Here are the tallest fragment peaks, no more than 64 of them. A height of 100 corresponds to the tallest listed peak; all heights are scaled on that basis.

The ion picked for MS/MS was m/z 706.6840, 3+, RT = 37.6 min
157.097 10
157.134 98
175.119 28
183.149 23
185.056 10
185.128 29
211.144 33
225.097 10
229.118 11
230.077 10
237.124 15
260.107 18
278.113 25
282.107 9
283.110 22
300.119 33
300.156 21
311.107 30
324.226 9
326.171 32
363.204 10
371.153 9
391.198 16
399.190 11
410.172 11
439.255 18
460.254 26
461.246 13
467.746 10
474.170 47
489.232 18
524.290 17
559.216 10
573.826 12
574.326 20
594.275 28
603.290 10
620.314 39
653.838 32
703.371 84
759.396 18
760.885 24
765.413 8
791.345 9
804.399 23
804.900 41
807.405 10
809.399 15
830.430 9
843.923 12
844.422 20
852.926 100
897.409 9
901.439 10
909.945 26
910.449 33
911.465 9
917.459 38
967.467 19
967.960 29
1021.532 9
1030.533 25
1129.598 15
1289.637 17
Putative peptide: AIDNPSDVC[Carbamidomethyl]VISARPYGQR (99%)
Elemental formula: C89H144N28O30S
Theoretical neutral mass: 2117.0324 Da
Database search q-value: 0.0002
Protein: Small ribosomal subunit protein uS2 (RPS0, A0A175VMU3)
Protein positions: 76-94
Cleavage: one end was not made by the enzyme
Stretches of unproven order: A1-I2, S12-R14, P15-Q18
Peak annotations: 157.134 a2; 175.119 y1; 185.128 b2; 229.118 internal ID; 230.077 internal DN; 260.107 internal VC[Carbamidomethyl]; 282.107 internal PSD-H2O; 300.119 internal PSD; 300.156 b3; 399.190 internal PSDV; 467.746 y8^2; 524.290 y9^2; 559.216 internal PSDVC[Carbamidomethyl]; 573.826 y10^2; 603.290 y5-NH3; 620.314 y5; 653.838 y11^2; 703.371 y12^2; 759.396 y6-NH3; 760.885 y13^2; 804.399 y14^2; 804.900 y14^2 M+1; 830.430 y7-NH3; 843.923 y15-H2O^2; 844.422 y15-NH3^2; 852.926 y15^2; 901.439 y16-NH3^2; 909.945 y16^2; 910.449 y16^2 M+1; 917.459 y8-NH3; 967.467 y17^2; 967.960 y17^2 M+1; 1030.533 y9-NH3; 1129.598 y10-NH3; 1289.637 y11-NH3

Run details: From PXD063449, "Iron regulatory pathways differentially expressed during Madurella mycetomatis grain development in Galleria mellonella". This sample is of Madurella mycetomatis origin. The sample: strain: MM55; material: mycelia; treatment: iron limitation; time: 7 days; medium: iron-deplete yeast nitrogen base with glucose and glutamine, pH 6.5; extract: SDS lysate, FASP tryptic digest. Protease: trypsin. Fragmentation was carried out by HCD, with Q Exactive as the instrument.